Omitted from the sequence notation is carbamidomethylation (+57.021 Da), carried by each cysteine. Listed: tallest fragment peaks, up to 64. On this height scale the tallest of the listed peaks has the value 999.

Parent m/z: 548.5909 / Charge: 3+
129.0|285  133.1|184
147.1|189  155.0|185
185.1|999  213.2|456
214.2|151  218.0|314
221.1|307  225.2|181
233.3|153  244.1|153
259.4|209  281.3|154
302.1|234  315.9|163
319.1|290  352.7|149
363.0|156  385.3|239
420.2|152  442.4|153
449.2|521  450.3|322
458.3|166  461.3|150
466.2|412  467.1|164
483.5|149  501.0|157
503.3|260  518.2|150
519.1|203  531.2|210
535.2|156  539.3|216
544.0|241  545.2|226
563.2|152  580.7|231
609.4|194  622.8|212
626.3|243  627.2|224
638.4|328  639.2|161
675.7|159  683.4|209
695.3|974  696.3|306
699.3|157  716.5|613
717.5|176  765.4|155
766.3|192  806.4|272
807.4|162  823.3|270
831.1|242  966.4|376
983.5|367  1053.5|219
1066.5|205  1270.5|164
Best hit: VIPGFM[Oxidation]CQGGDFTAK - 0.99
PTMs: oxidation on M6
Calculated monoisotopic mass: 1642.7483 Da
Mass error: +1.5 ppm
Matched intensity: 44%
Backbone bonds with an ion: 9 of 14
Organism: Arabidopsis thaliana
Measured neutral mass: 1642.751 Da
Order not fixed by the main ion series: V1-I2, P3-M6, G10-D11
Explained peaks: y1-H2O = 129.0, y1 = 147.1, a2 = 185.1, b2 = 213.2, y2 = 218.0, y3-NH3 = 302.1, y3 = 319.1, y4-NH3 = 449.2, y4 = 466.2, y4 M+1 = 467.1, y5-H2O = 563.2, b11-H2O++ = 580.7, y6 = 638.4, y7 = 695.3, y7 M+1 = 696.3, y13++ = 716.5, y8 = 823.3, y9 = 983.5

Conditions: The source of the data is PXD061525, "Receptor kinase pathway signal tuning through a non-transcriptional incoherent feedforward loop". The biological source of the sample is Arabidopsis thaliana. Anti-GFP immunoprecipitation of MAKR5-GFP, SDS-PAGE, in-gel trypsin digestion (5 lane slices for shotgun, or MAKR5 band for phospho analysis); nano-LC C18 on an Orbitrap Fusion, DDA top speed, HCD, ion-trap MS2. Conditions of this sample: treatment: CLE45 peptide; material: roots; dose: 20 nM; time: 3 h treatment; extract: anti-GFP immunoprecipitate, gel lane 15-250 kDa. Digestion enzyme: trypsin. The experiment used Orbitrap Fusion as its mass spectrometer. Fragment masses are of low resolution, good to about 0.5 m/z.